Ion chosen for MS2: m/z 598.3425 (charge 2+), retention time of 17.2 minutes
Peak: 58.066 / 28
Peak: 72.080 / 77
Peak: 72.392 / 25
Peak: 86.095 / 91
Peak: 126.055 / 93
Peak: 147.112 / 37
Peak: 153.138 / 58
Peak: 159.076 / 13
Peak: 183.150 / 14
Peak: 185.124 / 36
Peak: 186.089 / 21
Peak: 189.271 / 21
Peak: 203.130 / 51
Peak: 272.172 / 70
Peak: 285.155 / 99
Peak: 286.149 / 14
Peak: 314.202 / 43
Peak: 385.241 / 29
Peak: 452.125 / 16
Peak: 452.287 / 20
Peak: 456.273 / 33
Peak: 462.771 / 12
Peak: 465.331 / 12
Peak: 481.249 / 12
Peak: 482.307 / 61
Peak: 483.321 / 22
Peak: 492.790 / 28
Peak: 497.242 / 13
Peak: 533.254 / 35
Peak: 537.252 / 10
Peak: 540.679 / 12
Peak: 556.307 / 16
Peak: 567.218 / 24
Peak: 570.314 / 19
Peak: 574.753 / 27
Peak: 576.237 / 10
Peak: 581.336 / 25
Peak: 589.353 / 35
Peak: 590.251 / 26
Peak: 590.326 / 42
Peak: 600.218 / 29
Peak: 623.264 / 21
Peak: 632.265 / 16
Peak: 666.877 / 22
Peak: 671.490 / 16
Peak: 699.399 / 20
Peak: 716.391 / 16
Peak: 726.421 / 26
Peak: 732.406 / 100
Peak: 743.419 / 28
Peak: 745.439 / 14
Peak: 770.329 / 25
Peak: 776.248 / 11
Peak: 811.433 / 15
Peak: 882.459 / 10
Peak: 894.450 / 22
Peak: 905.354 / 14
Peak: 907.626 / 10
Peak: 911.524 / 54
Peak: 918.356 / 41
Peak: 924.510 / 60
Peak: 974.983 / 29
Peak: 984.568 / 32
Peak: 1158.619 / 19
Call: ASLINSQPLPR
Certainty: 99%
Formula: C52H90N16O16 | Mass error: -1.4 ppm | Matched intensity: 18% | Bond coverage: 6 of 10 | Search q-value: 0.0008 | Protein: RAN binding protein 17 (RANBP17, A0A3Q2I5V0) | Taxon: Equus caballus | Measured neutral mass: 1194.670 Da | Order not shown by the fragments: A1-S2, N5-Q7, P10-R11
Peak labels:
Peak: 58.066 / 28 (n/a)
Peak: 72.080 / 77 (n/a)
Peak: 72.392 / 25 (n/a)
Peak: 86.095 / 91 (Imm-L/I)
Peak: 126.055 / 93 (n/a)
Peak: 147.112 / 37 (n/a)
Peak: 153.138 / 58 (n/a)
Peak: 159.076 / 13 (b_2)
Peak: 183.150 / 14 (n/a)
Peak: 185.124 / 36 (n/a)
Peak: 186.089 / 21 (n/a)
Peak: 189.271 / 21 (n/a)
Peak: 203.130 / 51 (n/a)
Peak: 272.172 / 70 (y_2)
Peak: 285.155 / 99 (n/a)
Peak: 286.149 / 14 (n/a)
Peak: 314.202 / 43 (n/a)
Peak: 385.241 / 29 (b_4)
Peak: 452.125 / 16 (n/a)
Peak: 452.287 / 20 (n/a)
Peak: 456.273 / 33 (n/a)
Peak: 462.771 / 12 (y_8²⁺)
Peak: 465.331 / 12 (n/a)
Peak: 481.249 / 12 (n/a)
Peak: 482.307 / 61 (y_4)
Peak: 483.321 / 22 (n/a)
Peak: 492.790 / 28 (n/a)
Peak: 497.242 / 13 (n/a)
Peak: 533.254 / 35 (n/a)
Peak: 537.252 / 10 (n/a)
Peak: 540.679 / 12 (n/a)
Peak: 556.307 / 16 (n/a)
Peak: 567.218 / 24 (n/a)
Peak: 570.314 / 19 (n/a)
Peak: 574.753 / 27 (n/a)
Peak: 576.237 / 10 (n/a)
Peak: 581.336 / 25 (n/a)
Peak: 589.353 / 35 (n/a)
Peak: 590.251 / 26 (n/a)
Peak: 590.326 / 42 (n/a)
Peak: 600.218 / 29 (n/a)
Peak: 623.264 / 21 (n/a)
Peak: 632.265 / 16 (n/a)
Peak: 666.877 / 22 (n/a)
Peak: 671.490 / 16 (n/a)
Peak: 699.399 / 20 (n/a)
Peak: 716.391 / 16 (n/a)
Peak: 726.421 / 26 (n/a)
Peak: 732.406 / 100 (n/a)
Peak: 743.419 / 28 (n/a)
Peak: 745.439 / 14 (n/a)
Peak: 770.329 / 25 (n/a)
Peak: 776.248 / 11 (n/a)
Peak: 811.433 / 15 (b_8)
Peak: 882.459 / 10 (n/a)
Peak: 894.450 / 22 (n/a)
Peak: 905.354 / 14 (n/a)
Peak: 907.626 / 10 (n/a)
Peak: 911.524 / 54 (n/a)
Peak: 918.356 / 41 (n/a)
Peak: 924.510 / 60 (b_9)
Peak: 974.983 / 29 (n/a)
Peak: 984.568 / 32 (n/a)
Peak: 1158.619 / 19 (n/a)

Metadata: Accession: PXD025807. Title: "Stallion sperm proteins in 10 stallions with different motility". The sample comes from Equus caballus. The peptides result from digestion with trypsin. MS/MS fragmentation: CID.